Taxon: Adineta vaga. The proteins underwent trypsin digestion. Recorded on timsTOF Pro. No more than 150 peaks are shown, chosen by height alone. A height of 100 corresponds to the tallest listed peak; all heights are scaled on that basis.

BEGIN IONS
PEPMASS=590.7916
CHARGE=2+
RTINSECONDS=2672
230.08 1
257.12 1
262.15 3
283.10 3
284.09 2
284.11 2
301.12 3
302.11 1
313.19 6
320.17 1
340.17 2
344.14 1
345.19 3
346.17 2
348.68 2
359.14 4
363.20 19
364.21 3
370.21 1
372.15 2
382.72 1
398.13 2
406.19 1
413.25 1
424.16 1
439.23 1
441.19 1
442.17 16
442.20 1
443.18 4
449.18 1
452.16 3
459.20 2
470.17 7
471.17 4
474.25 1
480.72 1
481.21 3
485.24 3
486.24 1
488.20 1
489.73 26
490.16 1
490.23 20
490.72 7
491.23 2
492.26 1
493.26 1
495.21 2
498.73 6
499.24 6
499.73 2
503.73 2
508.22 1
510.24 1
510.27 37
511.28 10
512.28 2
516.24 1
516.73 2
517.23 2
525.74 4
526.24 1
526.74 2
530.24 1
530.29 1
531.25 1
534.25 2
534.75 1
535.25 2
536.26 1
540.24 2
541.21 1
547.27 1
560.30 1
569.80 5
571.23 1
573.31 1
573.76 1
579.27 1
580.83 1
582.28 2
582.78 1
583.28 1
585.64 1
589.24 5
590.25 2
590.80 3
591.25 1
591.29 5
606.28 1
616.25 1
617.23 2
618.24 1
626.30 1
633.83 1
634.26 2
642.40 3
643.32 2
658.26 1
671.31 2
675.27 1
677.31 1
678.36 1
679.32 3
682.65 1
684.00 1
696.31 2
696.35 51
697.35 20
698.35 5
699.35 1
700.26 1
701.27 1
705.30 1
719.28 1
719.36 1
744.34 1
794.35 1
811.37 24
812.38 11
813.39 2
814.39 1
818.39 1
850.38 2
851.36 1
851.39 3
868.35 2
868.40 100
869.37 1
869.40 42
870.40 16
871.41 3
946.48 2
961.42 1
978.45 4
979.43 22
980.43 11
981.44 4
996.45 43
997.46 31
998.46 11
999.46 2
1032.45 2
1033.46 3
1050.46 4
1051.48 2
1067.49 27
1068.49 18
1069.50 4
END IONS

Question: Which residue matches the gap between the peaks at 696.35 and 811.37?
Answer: Delta = 115.02; match: aspartate (D) (residue mass 115.03).

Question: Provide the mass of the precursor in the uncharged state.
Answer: By the relation M = (m/z − 1.00728) × 2, M is 1179.569 Da.

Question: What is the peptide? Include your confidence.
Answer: LAQGDWFTSR
Est. probability: 0.99

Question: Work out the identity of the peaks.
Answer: y2 at 262.15, int. QGD at 301.12, int. DW at 302.11, b3 at 313.19, y5-NH3++ at 340.17, y3-H2O at 345.19, y3-NH3 at 346.17, y5++ at 348.68, int. GDW at 359.14, y3 at 363.20, y3 isotope at 364.21, b4 at 370.21, int. AQGD at 372.15, y6++ at 406.19, int. DWF at 449.18, b5 at 485.24, b5 isotope at 486.24, y8-H2O++ at 489.73, y8-H2O++ isotope at 490.23, y4-H2O at 492.26, y8++ at 498.73, y8++ isotope at 499.24, y4 at 510.27, y4 isotope at 511.28, y4 2nd isotope at 512.28, y9-NH3++ at 525.74, y9-NH3++ isotope at 526.24, y9-NH3++ 2nd isotope at 526.74, y9++ at 534.25, y9++ isotope at 534.75, precursor-NH3++ at 582.28, a6 at 643.32, b6 at 671.31, y5-NH3 at 679.32, y5 at 696.35, y5 isotope at 697.35, y5 2nd isotope at 698.35, y5 3rd isotope at 699.35, y6-NH3 at 794.35, y6 at 811.37, y6 isotope at 812.38, y6 2nd isotope at 813.39, y6 3rd isotope at 814.39, b7 at 818.39, y7-H2O at 850.38, y7-NH3 at 851.36, y7 at 868.40, y7 isotope at 869.40, y7 2nd isotope at 870.40, y7 3rd isotope at 871.41, y8-H2O at 978.45, y8-NH3 at 979.43, y8-NH3 isotope at 980.43, y8-NH3 2nd isotope at 981.44, y8 at 996.45, y8 isotope at 997.46, y8 2nd isotope at 998.46, y8 3rd isotope at 999.46, y9-NH3 at 1050.46, y9 at 1067.49, y9 isotope at 1068.49, y9 2nd isotope at 1069.50